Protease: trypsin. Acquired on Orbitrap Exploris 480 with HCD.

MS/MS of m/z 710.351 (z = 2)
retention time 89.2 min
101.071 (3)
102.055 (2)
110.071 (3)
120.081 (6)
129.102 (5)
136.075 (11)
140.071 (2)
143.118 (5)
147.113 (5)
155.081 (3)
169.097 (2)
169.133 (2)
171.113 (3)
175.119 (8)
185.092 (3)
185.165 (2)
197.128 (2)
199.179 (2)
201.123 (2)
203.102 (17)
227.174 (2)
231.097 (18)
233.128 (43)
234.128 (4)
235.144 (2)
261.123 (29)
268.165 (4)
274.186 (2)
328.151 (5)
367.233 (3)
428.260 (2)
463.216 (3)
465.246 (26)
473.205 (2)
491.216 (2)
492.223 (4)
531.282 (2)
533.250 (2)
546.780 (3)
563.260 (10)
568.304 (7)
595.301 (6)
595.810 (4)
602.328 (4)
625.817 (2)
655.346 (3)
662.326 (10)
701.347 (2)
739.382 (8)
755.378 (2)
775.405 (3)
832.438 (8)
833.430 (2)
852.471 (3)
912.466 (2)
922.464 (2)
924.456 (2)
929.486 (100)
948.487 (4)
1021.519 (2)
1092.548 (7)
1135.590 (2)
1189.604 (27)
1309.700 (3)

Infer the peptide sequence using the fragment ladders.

The precursor appears at m/z 710.351 with charge 2+; its neutral mass is 1418.687 Da.

y series, C-terminal end first, starting from the mass of water plus a proton (19.018):
y1 175.119: +156.101 = R
y(n) 492.223: +317.104 = perhaps M + W (order unknown)
y(n) 563.260: +71.037 = A
y(n) 662.326: +99.066 = V
y(n) 775.405: +113.079 = L/I
y(n) 832.438: +57.033 = G
y(n) 929.486: +97.048 = P
y(n) 1092.548: +163.062 = Y
y(n) 1189.604: +97.056 = P
Taking the last y ion from MH+ leaves 230.09 = perhaps E + T, or M + V (order unknown)

The b ions, taken from the N-terminus, build up from a proton (1.007):
b2 231.097: +230.090 = perhaps E + T, or M + V (order unknown)
b3 328.151: +97.054 = P
b4 491.216: +163.065 = Y

Reading, N- to C-terminus: [230.090]PYPGLVA[317.104]R (unresolved stretches are given as masses). L = Leu or Ile.

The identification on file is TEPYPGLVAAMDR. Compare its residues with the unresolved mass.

230.090 Da is TE, whose residues add up to 230.090.
317.104 Da is AMD, whose residues add up to 317.105.
Whole peptide: calculated 1418.686 Da, measured 1418.687.

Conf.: confident, 99%
Matched peaks: y1+ at 175.119; y4+ at 492.223; y5+ at 563.260; y6+ at 662.326; y7+ at 775.405; y8+ at 832.438; y9+ at 929.486; y9++ at 465.246; y10+ at 1092.548; y10++ at 546.780; y11+ at 1189.604; y11++ at 595.301; b2+ at 231.097; b3+ at 328.151; b4+ at 491.216; y9-NH3+ at 912.466; b4-H2O+ at 473.205; a2+ at 203.102; a4+ at 463.216; p-H2O++ at 701.347; int GL-CO at 143.118; int PG at 155.081; int GL at 171.113; int PY-CO at 233.128; int PY at 261.123; int PGL at 268.165; int PGLV at 367.233; immonium E at 102.055; immonium Y at 136.075